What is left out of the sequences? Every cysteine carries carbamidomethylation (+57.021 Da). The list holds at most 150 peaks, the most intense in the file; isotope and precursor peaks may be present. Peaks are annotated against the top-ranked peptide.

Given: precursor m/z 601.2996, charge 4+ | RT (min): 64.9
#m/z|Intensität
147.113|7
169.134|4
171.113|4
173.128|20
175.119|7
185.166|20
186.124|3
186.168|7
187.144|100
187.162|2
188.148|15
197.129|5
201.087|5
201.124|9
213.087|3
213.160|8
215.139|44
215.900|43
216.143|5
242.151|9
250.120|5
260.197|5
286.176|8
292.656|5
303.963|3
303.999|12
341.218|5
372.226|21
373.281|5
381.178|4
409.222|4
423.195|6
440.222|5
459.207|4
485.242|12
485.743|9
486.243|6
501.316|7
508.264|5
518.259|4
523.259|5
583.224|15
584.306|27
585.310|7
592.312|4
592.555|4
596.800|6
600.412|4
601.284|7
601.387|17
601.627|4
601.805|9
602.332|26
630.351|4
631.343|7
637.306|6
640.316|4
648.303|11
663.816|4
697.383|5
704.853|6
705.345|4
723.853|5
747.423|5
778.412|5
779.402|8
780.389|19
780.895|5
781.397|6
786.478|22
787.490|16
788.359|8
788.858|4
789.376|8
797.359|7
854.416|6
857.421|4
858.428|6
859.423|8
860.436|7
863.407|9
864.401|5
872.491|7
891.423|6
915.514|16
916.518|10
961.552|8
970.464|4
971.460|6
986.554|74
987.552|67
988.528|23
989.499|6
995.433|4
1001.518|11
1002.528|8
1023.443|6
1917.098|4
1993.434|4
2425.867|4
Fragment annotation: y1 (175.119) | y3 (409.222) | y4 (523.259) | y5 (637.306) | y9 (1023.443) | y12++ (648.303) | y13++ (704.853) | b2 (242.151) | b4-H2O (508.264) | b7-NH3 (863.407) | prec-NH3++++ (596.800)
Call: QLFHPEQLISGKEDAANNYAR at M+1 (confidence 85%)
Formula: C105H161N31O34 | Calculated mass: 2400.1822 Da | Cleavages seen: 8 of 20 | Neutral mass: 2401.169 Da (M+1 peak) | Stretches of unproven order: Q1-L2, F3-L8, S10-K12, E13-A16, Y19-A20

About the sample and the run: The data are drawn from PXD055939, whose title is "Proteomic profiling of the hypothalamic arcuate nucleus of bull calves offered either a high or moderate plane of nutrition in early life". The sample derives from Bos taurus. The sample: material: hypothalamic arcuate nucleus. Proteins were proteolysed with trypsin. MS instrument: Q Exactive HF | fragmentation: HCD.